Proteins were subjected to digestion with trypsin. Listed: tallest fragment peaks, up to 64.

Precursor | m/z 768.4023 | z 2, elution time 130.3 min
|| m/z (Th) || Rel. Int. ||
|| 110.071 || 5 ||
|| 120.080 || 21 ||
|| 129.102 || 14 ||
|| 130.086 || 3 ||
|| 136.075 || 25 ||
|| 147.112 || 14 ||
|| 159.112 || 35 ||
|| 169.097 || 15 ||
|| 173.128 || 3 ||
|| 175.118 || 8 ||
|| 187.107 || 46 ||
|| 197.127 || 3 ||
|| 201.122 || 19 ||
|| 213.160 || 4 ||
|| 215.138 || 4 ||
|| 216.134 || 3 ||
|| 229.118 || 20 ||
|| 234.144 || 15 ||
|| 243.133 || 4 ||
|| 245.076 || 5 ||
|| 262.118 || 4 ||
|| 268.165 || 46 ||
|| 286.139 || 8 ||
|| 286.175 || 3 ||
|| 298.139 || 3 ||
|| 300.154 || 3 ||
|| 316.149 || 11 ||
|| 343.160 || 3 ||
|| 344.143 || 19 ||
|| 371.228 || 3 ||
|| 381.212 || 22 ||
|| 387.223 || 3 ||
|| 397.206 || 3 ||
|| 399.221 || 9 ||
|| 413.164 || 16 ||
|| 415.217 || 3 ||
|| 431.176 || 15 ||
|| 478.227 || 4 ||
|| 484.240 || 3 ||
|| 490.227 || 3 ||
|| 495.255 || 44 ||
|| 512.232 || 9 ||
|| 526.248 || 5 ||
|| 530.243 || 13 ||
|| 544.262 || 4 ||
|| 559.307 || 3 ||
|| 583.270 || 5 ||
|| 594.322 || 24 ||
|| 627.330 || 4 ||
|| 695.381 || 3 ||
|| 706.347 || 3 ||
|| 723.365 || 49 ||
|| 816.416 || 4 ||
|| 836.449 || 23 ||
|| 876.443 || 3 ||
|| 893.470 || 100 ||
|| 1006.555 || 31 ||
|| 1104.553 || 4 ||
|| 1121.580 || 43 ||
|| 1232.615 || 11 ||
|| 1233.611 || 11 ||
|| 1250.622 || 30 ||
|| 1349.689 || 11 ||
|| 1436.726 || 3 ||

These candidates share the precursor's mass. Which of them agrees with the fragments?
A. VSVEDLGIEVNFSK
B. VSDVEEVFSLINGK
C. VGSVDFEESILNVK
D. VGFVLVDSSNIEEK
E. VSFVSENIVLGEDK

Answer: A
A count of matched b and y ions gives 17 for A, 6 for B, 2 for C, 3 for D and 6 for E.

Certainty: 99%
Fragment ions: 147.112: y1 | 234.144: y2 | 381.212: y3 | 495.255: y4 | 594.322: y5 | 723.365: y6 | 836.449: y7 | 893.470: y8 | 1006.555: y9 | 1121.580: y10 | 1250.622: y11 | 1349.689: y12 | 1436.726: y13 | 187.107: b2 | 286.175: b3 | 415.217: b4 | 530.243: b5 | 129.102: y1-18 | 130.086: y1-17 | 216.134: y2-18 | 478.227: y4-17 | 876.443: y8-17 | 1104.553: y10-17 | 1232.615: y11-18 | 169.097: b2-18 | 268.165: b3-18 | 397.206: b4-18 | 512.232: b5-18 | 159.112: a2 | 387.223: a4 | 201.122: internal VE-28 | 215.138: internal IE-28 | 229.118: internal VE | 243.133: internal IE | 245.076: internal ED | 262.118: internal NF | 286.139: internal DLG | 298.139: internal SVE-18 | 300.154: internal GIE | 316.149: internal SVE | 343.160: internal EVN | 344.143: internal VED | 399.221: internal DLGI | 431.176: internal SVED | 490.227: internal EVNF | 120.080: imm F | 1233.611: y11-18 M+1